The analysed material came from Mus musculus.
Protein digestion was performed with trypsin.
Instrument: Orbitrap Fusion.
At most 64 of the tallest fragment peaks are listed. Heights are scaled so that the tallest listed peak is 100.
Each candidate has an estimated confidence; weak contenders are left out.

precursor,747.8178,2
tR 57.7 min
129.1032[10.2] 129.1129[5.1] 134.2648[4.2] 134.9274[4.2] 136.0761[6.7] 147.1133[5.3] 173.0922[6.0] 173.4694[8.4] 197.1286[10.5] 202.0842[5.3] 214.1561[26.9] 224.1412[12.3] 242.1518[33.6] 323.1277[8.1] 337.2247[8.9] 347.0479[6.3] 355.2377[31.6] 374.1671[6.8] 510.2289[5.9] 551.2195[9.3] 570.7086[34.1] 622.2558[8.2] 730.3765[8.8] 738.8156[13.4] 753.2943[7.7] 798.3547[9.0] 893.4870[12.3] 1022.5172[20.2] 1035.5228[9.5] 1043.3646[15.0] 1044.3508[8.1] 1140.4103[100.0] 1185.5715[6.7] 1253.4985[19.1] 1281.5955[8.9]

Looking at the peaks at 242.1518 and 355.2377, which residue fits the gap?
gap=113.0859; residue=leucine or isoleucine (L/I); residue mass=113.0841

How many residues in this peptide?
It has 12 residues.

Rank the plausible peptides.
QLLPC(cm)EMAC(cm)NEK (0.99)

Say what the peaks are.
129.10 is y(1)-H2O; 147.11 is y(1); 214.16 is a(2); 224.14 is b(2)-H2O; 242.15 is b(2); 337.22 is b(3)-H2O; 355.24 is b(3); 551.22 is y(4); 570.71 is y(9)++; 622.26 is y(5); 738.82 is prec-H2O++; 753.29 is y(6); 1043.36 is y(8); 1140.41 is y(9); 1253.50 is y(10)

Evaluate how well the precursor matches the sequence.
The theoretical m/z is 747.8173, which gives an error of +0.7 ppm.

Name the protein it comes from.
N-acetylneuraminate-9-phosphate synthase (Nans, Q99J77), residues 279 to 290.

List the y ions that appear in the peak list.
y1, y4, y5, y6, y8, y9 and y10.

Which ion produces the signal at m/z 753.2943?
It is y(6) at m/z 753.2943: the last 6 residues (MACNEK), charge 1+.